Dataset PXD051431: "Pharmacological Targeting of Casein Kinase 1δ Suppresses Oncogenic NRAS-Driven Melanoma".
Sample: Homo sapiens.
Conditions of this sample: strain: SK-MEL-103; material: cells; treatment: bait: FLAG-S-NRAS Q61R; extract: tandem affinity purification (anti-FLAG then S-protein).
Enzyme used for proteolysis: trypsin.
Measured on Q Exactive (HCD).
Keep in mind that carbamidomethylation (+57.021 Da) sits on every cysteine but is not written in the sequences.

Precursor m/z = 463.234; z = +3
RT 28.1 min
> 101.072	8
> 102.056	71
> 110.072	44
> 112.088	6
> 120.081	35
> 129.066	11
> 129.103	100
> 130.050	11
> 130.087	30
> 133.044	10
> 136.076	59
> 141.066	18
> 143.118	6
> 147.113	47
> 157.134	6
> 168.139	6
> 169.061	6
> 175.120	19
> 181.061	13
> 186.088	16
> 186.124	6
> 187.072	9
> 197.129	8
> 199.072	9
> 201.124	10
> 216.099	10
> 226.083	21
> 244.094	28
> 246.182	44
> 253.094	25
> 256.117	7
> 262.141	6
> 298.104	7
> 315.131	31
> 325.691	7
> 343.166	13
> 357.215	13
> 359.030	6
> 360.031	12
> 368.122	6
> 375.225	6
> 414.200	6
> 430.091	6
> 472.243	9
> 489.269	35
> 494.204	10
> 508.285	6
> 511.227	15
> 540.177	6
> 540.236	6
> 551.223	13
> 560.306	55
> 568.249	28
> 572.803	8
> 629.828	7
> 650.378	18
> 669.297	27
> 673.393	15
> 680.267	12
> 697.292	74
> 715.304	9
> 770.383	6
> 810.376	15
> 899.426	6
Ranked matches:
1. ENERGELANEVK (near certain, 99%)
PTMs: none | Share of listed intensity explained: 61% | Bonds covered: 9 of 11 | Precursor neutral mass: 1386.680 Da | Specificity: one end was not made by the enzyme | Order not fixed by the main ion series: R4-E6
Fragment matches: 129.103: y1-H2O, 697.292: b6-H2O, 102.056: a1, 560.306: y5, 147.113: y1, 246.182: y2, 489.269: y4, 315.131: internal ANE, 130.087: y1-NH3, 244.094: b2, 568.249: b5-H2O, 226.083: b2-H2O, 186.088: internal AN, 511.227: b4-H2O, 810.376: b7-H2O, 673.393: y6, 357.215: y3-H2O, 216.099: a2, 187.072: internal GE, 715.304: b6, 472.243: y4-NH3, 572.803: y10(2+), 629.828: y11(2+), 256.117: b4-H2O(2+), 375.225: y3, 112.088: immonium R-NH3, 414.200: internal ANEV, 899.426: b8, 169.061: internal GE-H2O, 508.285: y9(2+)